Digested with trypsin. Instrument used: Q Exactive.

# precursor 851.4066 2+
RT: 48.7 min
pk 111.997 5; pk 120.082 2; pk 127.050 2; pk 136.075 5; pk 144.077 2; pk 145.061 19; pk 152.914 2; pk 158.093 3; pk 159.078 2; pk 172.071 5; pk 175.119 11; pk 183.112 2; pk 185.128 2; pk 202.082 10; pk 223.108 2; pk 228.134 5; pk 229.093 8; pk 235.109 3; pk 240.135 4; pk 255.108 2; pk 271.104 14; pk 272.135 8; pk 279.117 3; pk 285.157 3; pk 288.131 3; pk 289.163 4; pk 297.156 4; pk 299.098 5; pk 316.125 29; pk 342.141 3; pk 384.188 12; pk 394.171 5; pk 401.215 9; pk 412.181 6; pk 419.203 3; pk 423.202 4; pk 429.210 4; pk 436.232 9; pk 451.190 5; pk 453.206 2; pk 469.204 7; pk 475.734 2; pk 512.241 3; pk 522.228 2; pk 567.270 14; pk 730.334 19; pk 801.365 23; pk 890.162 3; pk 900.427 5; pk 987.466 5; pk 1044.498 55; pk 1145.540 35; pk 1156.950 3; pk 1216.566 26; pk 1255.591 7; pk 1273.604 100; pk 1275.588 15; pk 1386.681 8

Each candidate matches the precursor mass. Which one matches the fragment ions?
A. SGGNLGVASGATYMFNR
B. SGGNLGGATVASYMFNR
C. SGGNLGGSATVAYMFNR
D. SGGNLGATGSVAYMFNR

Answer: D (SGGNLGATGSVAYMFNR).

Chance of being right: 99%
Explained peaks:
120.082 F immonium
127.050 b2-H2O
136.075 Y immonium
144.077 internal-GN-CO
145.061 b2
158.093 y1-NH3
159.078 internal-TG
172.071 internal-GN
175.119 y1
202.082 b3
228.134 internal-NL
229.093 internal-GGN
235.109 internal-AY
272.135 y2-NH3
279.117 internal-MF
285.157 internal-GNL
288.131 a4
289.163 y2
299.098 b4-NH3
316.125 b4
401.215 a5
412.181 b5-NH3
419.203 y3-NH3
429.210 b5
436.232 y3
469.204 b6-NH3
567.270 y4
730.334 y5
801.365 y6
900.427 y7
987.466 y8
1044.498 y9
1145.540 y10
1216.566 y11
1255.591 y12-H2O
1273.604 y12
1386.681 y13